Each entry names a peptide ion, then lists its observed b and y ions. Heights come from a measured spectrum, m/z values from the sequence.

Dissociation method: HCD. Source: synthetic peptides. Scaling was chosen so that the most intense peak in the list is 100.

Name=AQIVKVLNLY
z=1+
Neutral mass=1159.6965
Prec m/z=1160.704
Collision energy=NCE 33
m/e	Relative [%]	Ion
313.1870	100	b3
200.1030	71	b2
639.4188	66	b6
412.2554	41	b4
752.5029	28	b7
749.4556	11	y6
540.3504	10	b5
866.5458	7	b8
979.6299	6	b9
848.5240	4	y7
182.0812	2	y1

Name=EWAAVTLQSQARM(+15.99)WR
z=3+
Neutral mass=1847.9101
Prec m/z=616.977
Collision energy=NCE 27
m/e	Relative [%]	Ion
646.8300	100	y10^2+
767.4014	75	y13^2+
696.3643	64	y11^2+
731.8828	53	y12^2+
596.3062	17	y9^2+
539.7642	8	y8^2+
316.1292	6	b2
175.1190	3	y1
387.1663	2	b3
458.2034	2	b4

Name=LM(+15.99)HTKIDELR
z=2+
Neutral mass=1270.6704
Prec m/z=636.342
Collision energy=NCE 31
m/e	Relative [%]	Ion
506.2827	100	y8^2+
627.3283	56	b5
874.4993	55	y7
1011.5582	48	y8
175.1190	45	y1
288.2030	25	y2
773.4516	20	y6
645.3566	19	y5
417.2456	18	y3
532.2725	14	y4
261.1267	11	b2

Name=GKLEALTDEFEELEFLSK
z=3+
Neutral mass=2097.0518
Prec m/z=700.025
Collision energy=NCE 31
m/e	Relative [%]	Ion
865.4666	100	y7
994.5092	85	y8
623.3399	81	y5
234.1448	71	y2
736.4240	67	y6
957.4888	62	b9
494.2973	60	y4
612.3715	45	b6
828.4462	43	b8
147.1128	36	y1
347.2289	36	y3
1141.5775	32	y9
499.2875	23	b5
1104.5571	21	b10
186.1237	18	b2
1233.5997	15	b11
713.4192	15	b7
428.2504	14	b4
1362.6423	11	b12
368.7156	10	y6^2+
571.2924	9	y9^2+

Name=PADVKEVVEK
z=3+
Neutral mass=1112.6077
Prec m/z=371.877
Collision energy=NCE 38
m/e	Relative [%]	Ion
284.1241	100	b3
147.1128	52	y1
276.1554	31	y2
169.0972	30	b2
375.2238	23	y3
603.3348	13	y5
731.4298	11	y6
474.2922	10	y4
383.1925	8	b4
366.2185	5	y6^2+
640.3301	5	b6
320.6687	4	b6^2+
511.2875	4	b5
370.2029	3	b7^2+
415.7527	3	y7^2+

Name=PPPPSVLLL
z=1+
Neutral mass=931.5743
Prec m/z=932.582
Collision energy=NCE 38
m/e	Relative [%]	Ion
738.4760	100	y7
195.1128	52	b2
835.5287	34	y8
641.4232	10	y6
688.4028	8	b7
575.3188	7	b6
292.1656	6	b3
245.1860	6	y2
801.4869	3	b8
358.2700	1	y3

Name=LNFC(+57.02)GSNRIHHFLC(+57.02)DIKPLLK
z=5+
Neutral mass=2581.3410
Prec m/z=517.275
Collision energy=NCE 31
m/e	Relative [%]	Ion
736.7225	100	y18^3+
470.3337	97	y4
683.3789	89	y17^3+
356.2600	63	y6^2+
147.1128	59	y1
228.1343	49	b2
461.9321	34	y11^3+
260.1969	25	y2
692.3945	19	y11^2+
598.4286	17	y5
623.8651	12	y10^2+
785.7453	10	y19^3+
235.6705	9	y4^2+
375.2027	8	b3
986.5703	8	y8
187.1441	8	y3^2+
373.2809	8	y3
550.3308	7	y9^2+
493.7888	6	y8^2+
299.7180	6	y5^2+
507.6184	5	y12^3+

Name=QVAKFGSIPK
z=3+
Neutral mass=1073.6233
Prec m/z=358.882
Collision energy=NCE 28
m/e	Relative [%]	Ion
244.1656	100	y2
648.3715	34	y6
147.1128	32	y1
501.3031	23	y5
424.2554	16	y8^2+
388.7369	11	y7^2+
357.2496	6	y3
444.2816	6	y4
776.4665	4	y7
464.7662	3	b9^2+
324.6894	3	y6^2+
228.1343	2	b2
299.1714	2	b3
122.5864	2	y2^2+

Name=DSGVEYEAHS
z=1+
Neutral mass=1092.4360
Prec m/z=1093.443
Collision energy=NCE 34
m/e	Relative [%]	Ion
243.1088	100	y2
314.1459	48	y3
606.2518	34	y5
488.1987	31	b5
443.1885	25	y4
359.1561	22	b4
735.2944	21	y6
988.4007	21	b9
260.0877	17	b3
851.3417	13	b8
651.2620	12	b6
978.4163	11	y9
780.3046	11	b7
891.3843	7	y8

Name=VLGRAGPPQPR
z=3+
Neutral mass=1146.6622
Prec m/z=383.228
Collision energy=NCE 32
m/e	Relative [%]	Ion
524.8041	100	y10^2+
468.2621	89	y9^2+
497.2831	18	y4
554.3409	10	b6
272.1717	9	y2
722.3944	9	y7
651.3573	7	y6
594.3358	6	y5
175.1190	5	y1
297.6715	4	y5^2+
213.1598	2	b2
400.2303	2	y3
439.7514	1	y8^2+
249.1452	1	y4^2+
426.2823	1	b4
277.6741	1	b6^2+
326.2005	1	b7^2+
136.5895	1	y2^2+
361.7008	1	y7^2+

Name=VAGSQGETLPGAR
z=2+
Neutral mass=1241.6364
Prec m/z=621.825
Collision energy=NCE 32
m/e	Relative [%]	Ion
800.4261	100	y8
400.2303	84	y4
614.3621	44	y6
1072.5382	33	y11
171.1128	32	b2
928.4847	21	y9
175.1190	20	y1
743.4046	20	y7
228.1343	15	b3
303.1775	10	y3
1015.5167	9	y10
572.2913	9	y12^2+
1143.5753	8	y12
315.1663	8	b4
443.2249	8	b5
464.7460	5	y9^2+
730.3366	3	b8
536.7727	3	y11^2+

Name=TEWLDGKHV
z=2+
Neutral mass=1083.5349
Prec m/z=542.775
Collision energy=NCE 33
m/e	Relative [%]	Ion
854.4519	100	y7
255.1452	84	y2
668.3726	68	y6
231.0975	65	b2
555.2885	49	y5
427.7296	44	y7^2+
118.0863	30	y1
440.2616	27	y4
417.1768	27	b3

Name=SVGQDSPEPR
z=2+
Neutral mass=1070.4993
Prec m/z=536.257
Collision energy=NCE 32
m/e	Relative [%]	Ion
885.4061	100	y8
700.3260	45	y6
585.2991	37	y5
272.1717	34	y2
187.1077	24	b2
498.2671	21	y4
828.3846	8	y7
175.1190	7	y1
244.1292	4	b3